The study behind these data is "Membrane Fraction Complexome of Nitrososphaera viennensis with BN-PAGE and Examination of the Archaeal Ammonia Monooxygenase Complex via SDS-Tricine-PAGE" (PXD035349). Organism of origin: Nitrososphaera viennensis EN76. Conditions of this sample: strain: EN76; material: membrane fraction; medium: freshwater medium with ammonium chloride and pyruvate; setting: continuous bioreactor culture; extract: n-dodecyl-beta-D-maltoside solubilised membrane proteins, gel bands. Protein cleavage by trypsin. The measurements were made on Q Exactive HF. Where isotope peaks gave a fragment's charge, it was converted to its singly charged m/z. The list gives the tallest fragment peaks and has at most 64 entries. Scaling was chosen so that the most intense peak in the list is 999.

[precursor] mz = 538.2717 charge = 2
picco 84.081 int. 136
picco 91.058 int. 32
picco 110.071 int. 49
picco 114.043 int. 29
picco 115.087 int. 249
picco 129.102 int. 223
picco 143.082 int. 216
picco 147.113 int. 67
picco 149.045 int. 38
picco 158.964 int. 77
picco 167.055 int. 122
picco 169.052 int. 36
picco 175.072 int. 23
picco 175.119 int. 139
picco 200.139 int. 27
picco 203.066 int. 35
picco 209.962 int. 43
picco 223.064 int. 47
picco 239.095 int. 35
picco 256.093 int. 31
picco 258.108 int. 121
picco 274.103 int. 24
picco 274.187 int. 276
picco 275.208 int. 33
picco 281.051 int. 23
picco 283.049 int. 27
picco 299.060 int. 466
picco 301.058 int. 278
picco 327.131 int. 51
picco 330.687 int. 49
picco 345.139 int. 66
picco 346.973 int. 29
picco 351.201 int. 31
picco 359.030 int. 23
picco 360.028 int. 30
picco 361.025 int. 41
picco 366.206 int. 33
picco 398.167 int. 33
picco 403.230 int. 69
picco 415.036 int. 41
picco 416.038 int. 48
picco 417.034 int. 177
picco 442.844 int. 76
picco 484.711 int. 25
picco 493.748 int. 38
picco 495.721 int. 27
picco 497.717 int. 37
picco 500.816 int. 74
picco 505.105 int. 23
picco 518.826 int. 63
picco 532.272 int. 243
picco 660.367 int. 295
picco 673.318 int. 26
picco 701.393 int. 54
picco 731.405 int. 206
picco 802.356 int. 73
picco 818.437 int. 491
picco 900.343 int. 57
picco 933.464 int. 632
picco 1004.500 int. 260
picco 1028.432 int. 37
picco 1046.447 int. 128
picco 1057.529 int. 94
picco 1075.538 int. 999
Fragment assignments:
1075.538	precursor
933.464	y(8)
818.437	y(7)
660.367	y(5)
274.187	y(2)
1004.500	y(9)
115.087	a(2)
532.272	y(4)
143.082	b(2)
731.405	y(6)
175.119	y(1)
84.081	Imm-K-NH3
258.108	b(3)
802.356	b(8)
403.230	y(3)
345.139	b(4)
327.131	b(4)-H2O
330.687	y(5)++
493.748	y(9)-H2O++
203.066	int DS
398.167	b(5)-H2O
366.206	y(6)++
256.093	int ADS-H2O
200.139	int AK
673.318	b(7)
274.103	int ADS
175.072	int DS-CO
Sequences that fit:
#1 AADSAKEEVR (confidence 0.99)
Monoisotopic mass: 1074.5306 Da
Precursor error: -1.6 ppm
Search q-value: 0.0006
Source protein: Putative iron/lead transporter (NVIE_013460, A0A060HJ83)
Protein's organism: Nitrososphaera viennensis
Cleavage: one end was not made by the enzyme